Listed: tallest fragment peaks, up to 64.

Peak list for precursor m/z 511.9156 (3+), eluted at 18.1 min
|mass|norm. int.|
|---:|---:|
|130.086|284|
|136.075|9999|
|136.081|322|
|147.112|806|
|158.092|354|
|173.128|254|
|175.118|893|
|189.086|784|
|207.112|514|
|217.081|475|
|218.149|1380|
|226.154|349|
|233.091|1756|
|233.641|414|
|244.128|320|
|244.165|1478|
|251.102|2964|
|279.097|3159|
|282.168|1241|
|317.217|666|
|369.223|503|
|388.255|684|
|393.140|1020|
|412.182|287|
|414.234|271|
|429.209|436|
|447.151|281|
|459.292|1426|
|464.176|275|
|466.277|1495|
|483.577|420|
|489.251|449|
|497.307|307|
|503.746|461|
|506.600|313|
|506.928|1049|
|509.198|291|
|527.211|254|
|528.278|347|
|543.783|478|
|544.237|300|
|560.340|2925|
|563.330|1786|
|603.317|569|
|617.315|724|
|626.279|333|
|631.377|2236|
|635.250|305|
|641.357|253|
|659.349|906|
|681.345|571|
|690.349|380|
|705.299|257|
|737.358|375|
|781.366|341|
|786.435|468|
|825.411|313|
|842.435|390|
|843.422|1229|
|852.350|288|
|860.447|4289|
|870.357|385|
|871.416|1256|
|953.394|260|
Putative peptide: SGGGPGPSGSETPPPPR (prob. 90%)
Molecular formula: C64H100N20O24; Monoisotopic mass: 1532.7219 Da; Mass error: +2.0 ppm; Bond coverage: 5 of 16; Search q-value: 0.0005; Species: Homo sapiens; Neutral mass: 1532.725 Da; Stretches of unproven order: S1-E11
Assigned peaks: y5 at 563.330; y4 at 466.277; y5++ at 282.168; y1 at 175.118; y3 at 369.223; y10-H2O++ at 503.746; y4++ at 233.641; b11 at 870.357; y1-NH3 at 158.092; b11-H2O at 852.350; b12-H2O at 953.394

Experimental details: The analysed material came from Homo sapiens. Sample conditions: material: gel band of OGT protein; extract: SDS-PAGE in-gel trypsin digest. Enzyme: trypsin. For these measurements the instrument was Orbitrap Fusion Lumos and fragmentation was done by HCD.